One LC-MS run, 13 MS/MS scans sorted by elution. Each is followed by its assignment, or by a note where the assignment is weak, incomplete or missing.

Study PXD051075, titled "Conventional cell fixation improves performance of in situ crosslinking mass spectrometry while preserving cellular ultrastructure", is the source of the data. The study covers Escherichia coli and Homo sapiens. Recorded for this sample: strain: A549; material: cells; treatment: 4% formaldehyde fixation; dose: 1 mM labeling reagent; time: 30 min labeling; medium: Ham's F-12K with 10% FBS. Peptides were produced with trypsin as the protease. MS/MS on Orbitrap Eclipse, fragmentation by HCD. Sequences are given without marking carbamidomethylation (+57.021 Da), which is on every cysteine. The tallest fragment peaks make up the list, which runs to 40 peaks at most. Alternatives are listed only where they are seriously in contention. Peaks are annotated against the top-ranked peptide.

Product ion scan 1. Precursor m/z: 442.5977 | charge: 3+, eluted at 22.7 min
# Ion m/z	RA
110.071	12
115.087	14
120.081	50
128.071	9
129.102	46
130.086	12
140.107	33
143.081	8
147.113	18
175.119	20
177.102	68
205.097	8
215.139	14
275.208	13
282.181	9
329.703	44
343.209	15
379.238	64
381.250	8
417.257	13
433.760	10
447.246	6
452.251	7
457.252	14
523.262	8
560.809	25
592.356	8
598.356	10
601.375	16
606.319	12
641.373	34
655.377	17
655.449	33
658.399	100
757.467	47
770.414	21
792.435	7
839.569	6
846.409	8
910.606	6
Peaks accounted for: 147.113: y1 | 275.208: y2 | 655.449: y5 | 839.569: y6 | 910.606: y7 | 592.356: y10++ | 143.081: b2 | 129.102: y1-H2O | 130.086: y1-NH3 | 115.087: a2
Rank 1: AASGEAK[Propionyl]PK[Propionyl]VKK
Confidence: long shot, 35%
Not ruled out: another sequence or form - likely, 65%
Precursor neutral mass: 1324.771 Da

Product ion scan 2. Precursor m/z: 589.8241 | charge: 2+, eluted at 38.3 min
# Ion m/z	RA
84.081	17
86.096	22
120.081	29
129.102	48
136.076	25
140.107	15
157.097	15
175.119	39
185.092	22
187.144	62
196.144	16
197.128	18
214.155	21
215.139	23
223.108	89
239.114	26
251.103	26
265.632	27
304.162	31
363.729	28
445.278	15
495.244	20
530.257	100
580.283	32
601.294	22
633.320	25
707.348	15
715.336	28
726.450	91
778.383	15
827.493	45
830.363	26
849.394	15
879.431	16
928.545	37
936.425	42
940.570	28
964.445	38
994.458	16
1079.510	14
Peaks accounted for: 445.278: y3 | 726.450: y5 | 363.729: y5++ | 827.493: y6 | 928.545: y7 | 251.103: b2 | 129.102: y1-H2O | 223.108: a2 | 84.081: imm K-NH3 | 136.076: imm Y
Rank 1: SYTTPK[Propionyl]K[Propionyl]NK
Confidence: very likely, 85%
Not ruled out: another sequence or form - long shot, 15%
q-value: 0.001 | Precursor neutral mass: 1177.634 Da

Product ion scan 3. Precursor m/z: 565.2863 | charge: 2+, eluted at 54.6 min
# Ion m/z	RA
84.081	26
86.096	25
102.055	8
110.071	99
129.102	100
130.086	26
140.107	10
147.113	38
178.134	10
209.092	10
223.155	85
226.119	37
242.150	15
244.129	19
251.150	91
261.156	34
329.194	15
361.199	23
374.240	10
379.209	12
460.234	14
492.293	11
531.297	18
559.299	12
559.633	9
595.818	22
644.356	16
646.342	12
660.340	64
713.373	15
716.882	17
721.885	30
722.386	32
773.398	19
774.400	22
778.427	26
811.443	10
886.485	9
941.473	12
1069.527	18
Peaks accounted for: 329.194: y3 | 460.234: y4 | 644.356: y5 | 773.398: y6 | 886.485: y7 | 102.055: a1 | 86.096: imm L/I
Rank 1: ENLEK[Propionyl]MGPR
Confidence: toss-up, 40%
Not ruled out: another sequence or form - toss-up, 60%
Precursor neutral mass: 1128.558 Da

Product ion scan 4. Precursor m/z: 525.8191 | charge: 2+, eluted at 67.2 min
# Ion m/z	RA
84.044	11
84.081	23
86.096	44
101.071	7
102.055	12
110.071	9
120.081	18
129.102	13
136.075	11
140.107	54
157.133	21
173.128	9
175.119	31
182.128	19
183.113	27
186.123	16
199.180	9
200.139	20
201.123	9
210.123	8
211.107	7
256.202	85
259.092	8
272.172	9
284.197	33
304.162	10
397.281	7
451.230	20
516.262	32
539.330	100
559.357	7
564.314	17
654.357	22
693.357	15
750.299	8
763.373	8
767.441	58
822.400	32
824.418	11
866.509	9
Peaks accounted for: 175.119: y1 | 272.172: y2 | 539.330: y5 | 654.357: y6 | 767.441: y7 | 866.509: y8 | 284.197: b2 | 397.281: b3 | 157.133: a1 | 256.202: a2 | 86.096: imm L/I
Rank 1: K[Propionyl]VIDPVAPR
Confidence: very likely, 90%
Not ruled out: none
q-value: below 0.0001 | Precursor neutral mass: 1049.624 Da

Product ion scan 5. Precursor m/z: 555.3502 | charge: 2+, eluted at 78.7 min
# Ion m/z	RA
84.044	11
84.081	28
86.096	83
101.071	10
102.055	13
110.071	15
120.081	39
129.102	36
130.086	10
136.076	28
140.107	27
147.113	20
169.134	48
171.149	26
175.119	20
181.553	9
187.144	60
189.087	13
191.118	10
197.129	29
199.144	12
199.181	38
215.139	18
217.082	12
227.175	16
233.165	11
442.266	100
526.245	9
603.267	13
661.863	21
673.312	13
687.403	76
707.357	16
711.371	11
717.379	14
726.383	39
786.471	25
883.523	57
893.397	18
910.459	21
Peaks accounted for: 147.113: y1 | 687.403: y6 | 786.471: y7 | 883.523: y8 | 442.266: y8++ | 227.175: b2 | 129.102: y1-H2O | 130.086: y1-NH3 | 199.181: a2 | 84.044: imm E-H2O | 84.081: imm K-NH3 | 86.096: imm L/I | 102.055: imm E
Rank 1: ILPVGGIK[Propionyl]EK
Confidence: toss-up, 40%
Not ruled out: another sequence or form - toss-up, 60%
Precursor neutral mass: 1108.686 Da

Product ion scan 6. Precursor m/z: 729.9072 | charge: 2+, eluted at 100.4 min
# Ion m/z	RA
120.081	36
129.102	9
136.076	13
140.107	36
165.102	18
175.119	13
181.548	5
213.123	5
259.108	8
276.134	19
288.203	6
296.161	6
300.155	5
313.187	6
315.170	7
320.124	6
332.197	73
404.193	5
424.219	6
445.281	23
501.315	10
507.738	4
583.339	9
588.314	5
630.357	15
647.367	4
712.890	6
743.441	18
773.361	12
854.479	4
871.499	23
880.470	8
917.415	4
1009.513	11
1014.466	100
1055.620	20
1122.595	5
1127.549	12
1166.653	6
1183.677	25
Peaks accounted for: 175.119: y1 | 288.203: y2 | 501.315: y4 | 630.357: y5 | 743.441: y6 | 871.499: y7 | 1055.620: y8 | 1183.677: y9 | 276.134: b2 | 404.193: b3 | 588.314: b4 | 854.479: y7-NH3 | 1166.653: y9-NH3 | 583.339: y9-H2O++ | 647.367: y10-H2O++ | 259.108: b2-NH3 | 120.081: imm F
Rank 1: FQQK[Propionyl]QIENVLR
Confidence: very likely, 90%
Not ruled out: none
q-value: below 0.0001 | Precursor neutral mass: 1457.800 Da

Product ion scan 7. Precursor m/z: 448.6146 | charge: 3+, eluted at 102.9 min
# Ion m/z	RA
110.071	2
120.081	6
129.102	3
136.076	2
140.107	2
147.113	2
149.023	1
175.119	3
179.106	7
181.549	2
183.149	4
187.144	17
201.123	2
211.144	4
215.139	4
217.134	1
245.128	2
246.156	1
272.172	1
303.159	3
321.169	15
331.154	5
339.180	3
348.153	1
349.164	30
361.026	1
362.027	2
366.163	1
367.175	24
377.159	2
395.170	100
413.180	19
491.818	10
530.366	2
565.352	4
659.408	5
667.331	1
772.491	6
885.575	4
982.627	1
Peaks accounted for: 147.113: y1 | 530.366: y4 | 659.408: y5 | 772.491: y6 | 885.575: y7 | 982.627: y8 | 491.818: y8++ | 565.352: y9++ | 215.139: b2 | 129.102: y1-H2O | 187.144: a2 | 120.081: imm F
Rank 1: TLFPLIEAKK[Propionyl]K
Confidence: toss-up, 45%
Not ruled out: TLFPLIEAK[Propionyl]KK - toss-up, 45%
Precursor neutral mass: 1342.822 Da

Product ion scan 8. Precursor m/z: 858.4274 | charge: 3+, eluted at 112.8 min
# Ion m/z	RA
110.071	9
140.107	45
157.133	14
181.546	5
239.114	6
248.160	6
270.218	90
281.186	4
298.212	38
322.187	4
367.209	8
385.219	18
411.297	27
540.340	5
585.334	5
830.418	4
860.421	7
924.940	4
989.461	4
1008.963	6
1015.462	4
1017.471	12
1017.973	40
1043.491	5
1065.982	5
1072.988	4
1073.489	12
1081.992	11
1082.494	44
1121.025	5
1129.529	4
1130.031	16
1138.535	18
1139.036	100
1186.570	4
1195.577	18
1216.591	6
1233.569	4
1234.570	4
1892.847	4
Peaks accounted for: 248.160: y2 | 385.219: y3 | 585.334: y5 | 830.418: y7 | 1233.569: y11 | 1017.471: y18++ | 1081.992: y19++ | 1138.535: y20++ | 298.212: b2 | 411.297: b3 | 540.340: b4 | 367.209: y3-H2O | 1008.963: y18-NH3++ | 1072.988: y19-H2O++ | 1073.489: y19-NH3++ | 1130.031: y20-NH3++ | 1186.570: y21-NH3++ | 281.186: b2-NH3 | 157.133: a1 | 270.218: a2 | 239.114: internal HT | 110.071: imm H | 1234.570: y11 M+1
Rank 1: K[Propionyl]LLEGEESRLESGMQNMSIHTK
Confidence: toss-up, 40%
Not ruled out: another sequence or form - toss-up, 60%
Precursor neutral mass: 2572.260 Da

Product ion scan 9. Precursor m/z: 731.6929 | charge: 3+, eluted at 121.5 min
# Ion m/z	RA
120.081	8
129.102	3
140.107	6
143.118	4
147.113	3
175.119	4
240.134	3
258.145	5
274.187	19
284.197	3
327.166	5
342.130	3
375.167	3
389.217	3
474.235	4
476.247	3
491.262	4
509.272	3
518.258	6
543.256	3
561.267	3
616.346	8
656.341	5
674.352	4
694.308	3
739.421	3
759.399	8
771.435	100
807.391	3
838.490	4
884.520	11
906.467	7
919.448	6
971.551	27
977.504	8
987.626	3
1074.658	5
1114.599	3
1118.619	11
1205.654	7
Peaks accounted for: 147.113: y1 | 518.258: y5 | 759.399: y7 | 906.467: y8 | 977.504: y9 | 284.197: b2 | 616.346: b5 | 129.102: y1-H2O | 120.081: imm F
Rank 1: K[Propionyl]VFANPEDCVAFGK[Propionyl]GENAK
Confidence: toss-up, 40%
Not ruled out: another sequence or form - toss-up, 60%
Precursor neutral mass: 2192.057 Da

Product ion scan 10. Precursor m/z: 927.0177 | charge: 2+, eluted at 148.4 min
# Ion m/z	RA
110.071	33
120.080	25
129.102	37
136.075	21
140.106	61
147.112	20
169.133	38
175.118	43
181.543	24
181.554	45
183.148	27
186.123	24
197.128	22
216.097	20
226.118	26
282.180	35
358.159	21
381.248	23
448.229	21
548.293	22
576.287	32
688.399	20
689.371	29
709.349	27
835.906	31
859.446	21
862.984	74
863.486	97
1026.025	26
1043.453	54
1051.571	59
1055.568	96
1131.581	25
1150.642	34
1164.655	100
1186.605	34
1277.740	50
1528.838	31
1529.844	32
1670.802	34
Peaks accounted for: 175.118: y1 | 688.399: y5 | 1051.571: y8 | 1164.655: y9 | 1277.740: y10 | 1528.838: y13 | 862.984: y15++ | 226.118: b3 | 576.287: b7 | 689.371: b8 | 548.293: a7 | 448.229: internal PVGGH | 110.071: imm H | 136.075: imm Y | 863.486: y15++ M+1 | 1529.844: y13 M+1
Rank 1: GAPVGGHILSYLLEK[Propionyl]SR
Confidence: likely, 80%
Not ruled out: another sequence or form - long shot, 20%
Precursor neutral mass: 1852.021 Da

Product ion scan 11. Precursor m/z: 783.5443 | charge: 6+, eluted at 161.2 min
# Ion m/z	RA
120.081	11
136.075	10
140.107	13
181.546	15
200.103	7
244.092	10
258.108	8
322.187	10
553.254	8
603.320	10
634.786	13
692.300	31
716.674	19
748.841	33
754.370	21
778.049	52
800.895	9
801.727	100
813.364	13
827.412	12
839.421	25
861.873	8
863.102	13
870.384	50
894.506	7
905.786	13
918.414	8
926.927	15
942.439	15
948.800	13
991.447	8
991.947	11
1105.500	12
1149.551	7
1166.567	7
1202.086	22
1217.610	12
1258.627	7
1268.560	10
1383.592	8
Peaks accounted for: 603.320: y5 | 827.412: y7 | 942.439: y8 | 1105.500: y9 | 553.254: y9++ | 1268.560: y10 | 634.786: y10++ | 1383.592: y11 | 692.300: y11++ | 748.841: y12++ | 813.364: y13++ | 870.384: y14++ | 926.927: y15++ | 991.447: y16++ | 322.187: b2 | 716.674: b18+++ | 754.370: b19+++ | 1166.567: b20++ | 778.049: b20+++ | 1202.086: b21++ | 801.727: b21+++ | 1258.627: b22++ | 839.421: b22+++ | 863.102: b23+++ | 905.786: b24+++ | 948.800: b25+++ | 861.873: y14-NH3++ | 918.414: y15-NH3++ | 200.103: internal AQ | 244.092: internal QD | 258.108: internal EQ | 120.081: imm F | 136.075: imm Y | 991.947: y16++ M+1
Rank 1: [Propionyl]-KHEAFESDLAAHQDRVEQIAAIAQELNELDYYDSHNVNTR
Confidence: long shot, 35%
Not ruled out: another sequence or form - likely, 65%
Precursor neutral mass: 4695.222 Da

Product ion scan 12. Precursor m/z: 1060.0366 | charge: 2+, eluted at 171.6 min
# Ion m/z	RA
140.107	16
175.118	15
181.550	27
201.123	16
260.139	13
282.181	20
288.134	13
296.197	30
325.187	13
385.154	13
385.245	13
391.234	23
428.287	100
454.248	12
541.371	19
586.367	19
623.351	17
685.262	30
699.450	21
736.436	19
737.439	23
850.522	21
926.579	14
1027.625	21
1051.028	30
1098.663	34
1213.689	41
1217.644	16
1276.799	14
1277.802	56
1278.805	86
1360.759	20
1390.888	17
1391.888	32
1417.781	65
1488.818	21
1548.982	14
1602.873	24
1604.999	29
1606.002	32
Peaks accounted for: 175.118: y1 | 586.367: y4 | 699.450: y5 | 926.579: y7 | 1027.625: y8 | 1098.663: y9 | 1213.689: y10 | 1360.759: y11 | 1417.781: y12 | 1488.818: y13 | 1602.873: y14 | 385.154: b3-NH3 | 685.262: b6-NH3 | 1051.028: p-H2O++
Rank 1: QLCDNAGFDATNILNK[Propionyl]LR
Confidence: very likely, 90%
Not ruled out: none
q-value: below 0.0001 | Precursor neutral mass: 2118.059 Da

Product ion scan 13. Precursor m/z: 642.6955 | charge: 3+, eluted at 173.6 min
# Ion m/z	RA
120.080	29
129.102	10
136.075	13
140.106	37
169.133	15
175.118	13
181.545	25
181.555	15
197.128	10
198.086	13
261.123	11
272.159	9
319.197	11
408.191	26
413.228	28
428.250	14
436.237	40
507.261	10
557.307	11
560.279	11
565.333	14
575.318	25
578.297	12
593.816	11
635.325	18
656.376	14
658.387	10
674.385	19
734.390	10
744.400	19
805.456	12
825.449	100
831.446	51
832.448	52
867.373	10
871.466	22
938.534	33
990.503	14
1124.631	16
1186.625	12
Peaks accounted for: 319.197: y3 | 565.333: y5 | 825.449: y7 | 413.228: y7++ | 938.534: y8 | 1124.631: y10 | 272.159: b2 | 428.250: b4 | 575.318: b5 | 674.385: b6 | 129.102: y1-H2O | 557.307: b5-H2O | 656.376: b6-H2O | 871.466: b8-H2O | 436.237: b8-H2O++ | 831.446: b15-NH3++ | 261.123: internal PY | 408.191: internal PYF | 507.261: internal PYFV | 578.297: internal PYFVA | 120.080: imm F | 136.075: imm Y
Rank 1: SK[Propionyl]GVFVQSVLPYFVATK
Confidence: very likely, 90%
Not ruled out: none
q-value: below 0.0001 | Precursor neutral mass: 1925.065 Da